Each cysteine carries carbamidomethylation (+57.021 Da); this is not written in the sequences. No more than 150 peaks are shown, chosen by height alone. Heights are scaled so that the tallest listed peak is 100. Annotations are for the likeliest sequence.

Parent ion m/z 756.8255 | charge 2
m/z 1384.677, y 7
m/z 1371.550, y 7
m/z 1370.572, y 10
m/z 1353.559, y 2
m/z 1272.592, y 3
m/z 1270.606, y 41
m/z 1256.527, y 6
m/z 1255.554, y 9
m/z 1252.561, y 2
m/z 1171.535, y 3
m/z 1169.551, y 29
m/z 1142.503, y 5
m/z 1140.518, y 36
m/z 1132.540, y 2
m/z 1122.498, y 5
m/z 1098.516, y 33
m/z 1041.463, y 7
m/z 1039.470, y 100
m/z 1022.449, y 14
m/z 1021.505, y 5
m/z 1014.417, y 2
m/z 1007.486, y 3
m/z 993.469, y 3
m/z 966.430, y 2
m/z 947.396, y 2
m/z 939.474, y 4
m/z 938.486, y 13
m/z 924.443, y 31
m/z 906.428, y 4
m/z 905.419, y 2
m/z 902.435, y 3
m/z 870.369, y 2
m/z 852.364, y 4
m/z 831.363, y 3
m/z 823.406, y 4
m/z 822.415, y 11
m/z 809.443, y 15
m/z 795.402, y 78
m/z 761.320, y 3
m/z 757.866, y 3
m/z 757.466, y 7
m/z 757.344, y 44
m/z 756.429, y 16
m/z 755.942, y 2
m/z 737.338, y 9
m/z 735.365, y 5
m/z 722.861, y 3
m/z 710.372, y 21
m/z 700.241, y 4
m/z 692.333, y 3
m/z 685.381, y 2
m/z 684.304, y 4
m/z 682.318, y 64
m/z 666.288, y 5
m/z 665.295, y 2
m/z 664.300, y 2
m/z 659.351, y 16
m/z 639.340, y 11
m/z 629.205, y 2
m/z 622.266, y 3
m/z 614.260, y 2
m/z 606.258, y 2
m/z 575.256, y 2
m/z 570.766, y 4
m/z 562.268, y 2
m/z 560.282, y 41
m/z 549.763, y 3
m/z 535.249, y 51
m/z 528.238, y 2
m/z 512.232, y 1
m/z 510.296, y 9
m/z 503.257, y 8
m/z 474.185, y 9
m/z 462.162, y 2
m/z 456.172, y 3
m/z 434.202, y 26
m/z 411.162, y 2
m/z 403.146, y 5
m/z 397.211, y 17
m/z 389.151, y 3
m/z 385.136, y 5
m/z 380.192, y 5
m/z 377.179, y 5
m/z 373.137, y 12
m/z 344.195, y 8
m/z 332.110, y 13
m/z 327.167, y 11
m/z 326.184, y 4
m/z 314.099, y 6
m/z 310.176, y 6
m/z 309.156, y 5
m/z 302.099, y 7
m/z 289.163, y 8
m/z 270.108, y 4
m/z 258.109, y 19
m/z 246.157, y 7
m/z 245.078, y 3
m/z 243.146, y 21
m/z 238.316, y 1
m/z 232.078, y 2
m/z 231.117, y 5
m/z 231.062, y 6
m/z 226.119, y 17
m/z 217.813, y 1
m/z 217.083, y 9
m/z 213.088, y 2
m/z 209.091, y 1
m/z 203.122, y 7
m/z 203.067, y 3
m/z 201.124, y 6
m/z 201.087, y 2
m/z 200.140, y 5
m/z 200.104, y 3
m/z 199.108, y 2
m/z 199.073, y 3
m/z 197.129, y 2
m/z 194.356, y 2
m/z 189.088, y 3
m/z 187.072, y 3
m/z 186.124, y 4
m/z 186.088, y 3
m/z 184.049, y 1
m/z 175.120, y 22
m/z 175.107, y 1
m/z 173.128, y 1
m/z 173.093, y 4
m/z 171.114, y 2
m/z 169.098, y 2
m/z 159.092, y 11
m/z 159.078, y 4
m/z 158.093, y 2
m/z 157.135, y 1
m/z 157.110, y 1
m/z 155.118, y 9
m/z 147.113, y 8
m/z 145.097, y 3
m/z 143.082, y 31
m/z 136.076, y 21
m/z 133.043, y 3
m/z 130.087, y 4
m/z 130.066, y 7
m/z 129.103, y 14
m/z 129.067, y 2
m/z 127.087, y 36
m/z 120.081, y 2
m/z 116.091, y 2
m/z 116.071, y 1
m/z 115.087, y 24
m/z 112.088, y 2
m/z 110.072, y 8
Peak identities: 175.12 -> y1 | 377.18 -> y3 | 434.20 -> y4 | 535.25 -> y5 | 682.32 -> y6 | 795.40 -> y7 | 924.44 -> y8 | 1039.47 -> y9 | 1140.52 -> y10 | 570.77 -> y10²⁺ | 1255.55 -> y11 | 1370.57 -> y12 | 143.08 -> b2 | 258.11 -> b3 | 373.14 -> b4 | 474.19 -> b5 | 157.11 -> y1-H2O | 158.09 -> y1-NH3 | 664.30 -> y6-H2O | 665.30 -> y6-NH3 | 906.43 -> y8-H2O | 1022.45 -> y9-NH3 | 1122.50 -> y10-H2O | 1353.56 -> y12-NH3 | 456.17 -> b5-H2O | 700.24 -> b7-H2O | 115.09 -> a2 | 159.08 -> internal TG | 187.07 -> internal AD | 189.09 -> internal DT-CO | 199.07 -> internal DT-H2O | 203.07 -> internal SD | 217.08 -> internal DT | 231.06 -> internal DD | 245.08 -> internal N(deam)E | 302.10 -> internal ADD | 314.10 -> internal DDT-H2O | 332.11 -> internal DDT | 403.15 -> internal ADDT | 112.09 -> Imm-R-NH3 | 120.08 -> Imm-F | 116.09 -> a2+i
First choice: AADDTN(deam)ELFTGSDR - 99%
Molecular formula: C61H93N17O28 | Calculated mass: 1511.6376 Da | Precursor error: -0.8 ppm | Intensity explained: 46% | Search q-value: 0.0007 | Protein match: Catalase-peroxidase (katG, A0A7H8UBD6) | Position in protein: 655-668 | Species: Enterobacter cloacae | Measured neutral mass: 1511.636 Da

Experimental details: The specimen is from Enterobacter cloacae. The study tests whether the membrane-permeabilizing enhancer NV716 lets oxadiazolone (OX) and cyclipostin/cyclophostin (CyC) inhibitors act on Enterobacter cloacae. It identifies their protein targets by click-chemistry activity-based protein profiling. Cultures were treated with alkyne probes iBPyneOX or CyC32yne plus NV716, or DMSO plus NV716 as the control. Biotin-clicked proteins were enriched on streptavidin and compared by label-free quantification. Experimental condition: strain: ATCC 23355; material: cell lysate; extract: streptavidin enrichment of click-labelled proteins. The digesting enzyme was trypsin. Which instrument? Q Exactive Plus. These are deconvoluted peaks, so an ion of higher charge, the precursor included, can appear at its 1+ m/z.